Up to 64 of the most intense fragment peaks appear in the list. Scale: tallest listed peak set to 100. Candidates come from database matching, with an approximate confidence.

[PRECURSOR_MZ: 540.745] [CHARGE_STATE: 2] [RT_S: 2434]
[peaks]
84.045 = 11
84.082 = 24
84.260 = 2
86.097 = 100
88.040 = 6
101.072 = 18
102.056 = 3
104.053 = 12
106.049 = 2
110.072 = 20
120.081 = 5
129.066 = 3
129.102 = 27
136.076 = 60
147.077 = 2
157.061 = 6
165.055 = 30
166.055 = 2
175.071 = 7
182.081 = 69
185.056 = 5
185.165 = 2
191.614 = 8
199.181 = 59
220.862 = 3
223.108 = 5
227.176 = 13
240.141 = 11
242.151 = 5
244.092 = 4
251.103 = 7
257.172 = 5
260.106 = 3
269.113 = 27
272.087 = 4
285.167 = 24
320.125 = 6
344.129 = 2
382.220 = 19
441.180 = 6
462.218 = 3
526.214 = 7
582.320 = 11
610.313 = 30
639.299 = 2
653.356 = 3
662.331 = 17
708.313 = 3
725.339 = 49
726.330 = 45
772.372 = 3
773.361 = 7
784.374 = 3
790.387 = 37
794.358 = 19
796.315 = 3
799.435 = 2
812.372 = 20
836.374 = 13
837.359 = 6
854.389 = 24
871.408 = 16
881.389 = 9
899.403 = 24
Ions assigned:
- imm. D, 88.040
- imm. M, 104.053
- imm. Y, 136.076
- y_1, 182.081
- b_5++, 240.141
- y_2-H2O, 251.103
- a_3, 257.172
- y_2, 269.113
- b_3, 285.167
- internal PMD, 344.129
- b_4, 382.220
- internal PPMD, 441.180
- a_6, 582.320
- b_6, 610.313
- b_7-NH3, 708.313
- b_7, 725.339
- a_8, 784.374
- b_8-H2O, 794.358
- y_7, 796.315
- b_8, 812.372
- a_9, 871.408
- b_9-H2O, 881.389
- b_9, 899.403
What it could be:
  RGAPPMDSSY (secure, 99%)
Modified residues: none
Explained intensity: 44%
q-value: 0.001
Protein: Myocardin-related transcription factor A (MRTFA, Q969V6)
Observed mass: 1079.475 Da
Order not fixed by the main ion series: R1-A3

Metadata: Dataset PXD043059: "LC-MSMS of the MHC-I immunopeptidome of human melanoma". Origin (species): Homo sapiens. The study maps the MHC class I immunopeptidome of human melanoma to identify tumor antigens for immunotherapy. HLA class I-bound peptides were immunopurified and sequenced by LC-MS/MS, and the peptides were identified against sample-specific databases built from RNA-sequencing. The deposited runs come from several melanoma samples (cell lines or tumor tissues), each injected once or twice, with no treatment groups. A protease was not used on the sample before the peptides were measured. Note that the instrument was orbitrap.